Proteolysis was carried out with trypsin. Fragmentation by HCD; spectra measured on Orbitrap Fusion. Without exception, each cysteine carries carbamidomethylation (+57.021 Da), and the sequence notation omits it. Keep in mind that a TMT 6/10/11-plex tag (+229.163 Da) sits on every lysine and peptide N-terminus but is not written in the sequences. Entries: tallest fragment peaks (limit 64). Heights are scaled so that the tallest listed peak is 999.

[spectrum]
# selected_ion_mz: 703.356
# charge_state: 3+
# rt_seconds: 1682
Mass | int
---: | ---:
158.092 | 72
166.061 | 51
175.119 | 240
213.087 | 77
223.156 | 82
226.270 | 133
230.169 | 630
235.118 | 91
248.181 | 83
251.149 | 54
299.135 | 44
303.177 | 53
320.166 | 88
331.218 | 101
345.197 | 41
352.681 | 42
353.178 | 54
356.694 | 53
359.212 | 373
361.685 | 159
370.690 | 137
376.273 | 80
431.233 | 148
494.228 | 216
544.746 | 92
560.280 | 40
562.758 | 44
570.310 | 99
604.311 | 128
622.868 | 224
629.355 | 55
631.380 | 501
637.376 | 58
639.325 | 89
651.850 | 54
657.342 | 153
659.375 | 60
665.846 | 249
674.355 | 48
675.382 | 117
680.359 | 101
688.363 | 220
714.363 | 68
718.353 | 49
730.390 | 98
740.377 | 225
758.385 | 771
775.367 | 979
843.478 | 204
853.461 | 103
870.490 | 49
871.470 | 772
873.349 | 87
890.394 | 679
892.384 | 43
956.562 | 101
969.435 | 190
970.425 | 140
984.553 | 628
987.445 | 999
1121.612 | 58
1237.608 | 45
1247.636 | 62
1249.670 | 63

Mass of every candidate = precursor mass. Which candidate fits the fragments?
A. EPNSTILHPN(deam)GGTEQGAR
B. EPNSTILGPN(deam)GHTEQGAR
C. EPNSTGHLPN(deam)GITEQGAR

Result: A, EPNSTILHPN(deam)GGTEQGAR. Totals of matched b and y ions: 17 for A, 13 for B and 9 for C.

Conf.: 0.99
Fragment annotation:
mz,ion
158.092,y1-NH3
175.119,y1
213.087,internal PN(deam)
223.156,internal LH-CO
230.169,cleaved tag
235.118,internal HP
251.149,internal LH
299.135,internal PNS
303.177,y3
331.218,a1
359.212,b1
431.233,y4
494.228,y10^2
560.280,y5
562.758,y11^2
570.310,b3
639.325,b4-H2O
657.342,b4
718.353,y7
730.390,a5
740.377,b5-H2O
758.385,b5
775.367,y8
843.478,a6
853.461,b6-H2O
871.470,b6
890.394,y9
956.562,a7
969.435,y10-H2O
970.425,y10-NH3
984.553,b7
987.445,y10
1121.612,b8